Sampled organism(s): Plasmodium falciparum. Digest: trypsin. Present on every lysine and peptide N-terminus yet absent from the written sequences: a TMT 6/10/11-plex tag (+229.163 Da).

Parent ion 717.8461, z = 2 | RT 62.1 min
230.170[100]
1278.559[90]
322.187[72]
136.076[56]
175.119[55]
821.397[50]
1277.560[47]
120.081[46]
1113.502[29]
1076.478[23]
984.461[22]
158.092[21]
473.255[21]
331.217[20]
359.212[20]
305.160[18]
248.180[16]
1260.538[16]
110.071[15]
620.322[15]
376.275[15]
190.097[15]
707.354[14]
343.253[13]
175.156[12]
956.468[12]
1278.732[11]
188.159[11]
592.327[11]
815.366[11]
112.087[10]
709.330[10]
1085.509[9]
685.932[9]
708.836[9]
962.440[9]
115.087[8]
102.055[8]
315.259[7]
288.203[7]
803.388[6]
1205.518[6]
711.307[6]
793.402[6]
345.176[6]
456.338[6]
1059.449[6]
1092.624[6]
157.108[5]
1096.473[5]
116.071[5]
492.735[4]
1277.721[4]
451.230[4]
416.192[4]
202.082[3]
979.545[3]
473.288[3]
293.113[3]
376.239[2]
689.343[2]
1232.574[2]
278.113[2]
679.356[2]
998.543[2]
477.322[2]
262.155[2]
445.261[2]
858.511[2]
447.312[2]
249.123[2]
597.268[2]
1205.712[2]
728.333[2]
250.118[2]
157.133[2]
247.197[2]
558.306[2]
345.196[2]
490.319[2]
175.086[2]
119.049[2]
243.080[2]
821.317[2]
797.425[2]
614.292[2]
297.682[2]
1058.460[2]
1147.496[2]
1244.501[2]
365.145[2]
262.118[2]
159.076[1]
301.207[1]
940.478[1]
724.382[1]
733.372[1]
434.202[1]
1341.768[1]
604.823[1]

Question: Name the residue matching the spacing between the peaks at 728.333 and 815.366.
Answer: The gap amounts to 87.033; the matching residue is serine (S) at residue mass 87.032.

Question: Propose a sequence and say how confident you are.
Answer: ENFSNYEFR
How sure: firm

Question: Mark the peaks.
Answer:
| m/z | ion |
|---|---|
| 102.055 | imm. E |
| 112.087 | imm. R-NH3 |
| 120.081 | imm. F |
| 136.076 | imm. Y |
| 157.108 | y1-H2O |
| 158.092 | y1-NH3 |
| 175.119 | y1 |
| 202.082 | internal SN |
| 230.170 | tag ion |
| 250.118 | internal NY-CO |
| 262.118 | internal NF |
| 278.113 | internal NY |
| 293.113 | internal YE |
| 305.160 | y2-NH3 |
| 322.187 | y2 |
| 331.217 | a1 |
| 359.212 | b1 |
| 365.145 | internal SNY |
| 434.202 | y3-NH3 |
| 445.261 | a2 |
| 451.230 | y3 |
| 473.255 | b2 |
| 592.327 | a3 |
| 597.268 | y4-NH3 |
| 614.292 | y4 |
| 620.322 | b3 |
| 679.356 | a4 |
| 689.343 | b4-H2O |
| 707.354 | b4 |
| 708.836 | precursor-H2O^2+ |
| 709.330 | precursor-NH3^2+ |
| 711.307 | y5-NH3 |
| 728.333 | y5 |
| 793.402 | a5 |
| 803.388 | b5-H2O |
| 815.366 | y6 |
| 821.397 | b5 |
| 956.468 | a6 |
| 962.440 | y7 |
| 984.461 | b6 |
| 1058.460 | y8-H2O |
| 1059.449 | y8-NH3 |
| 1076.478 | y8 |
| 1085.509 | a7 |
| 1096.473 | b7-NH3 |
| 1113.502 | b7 |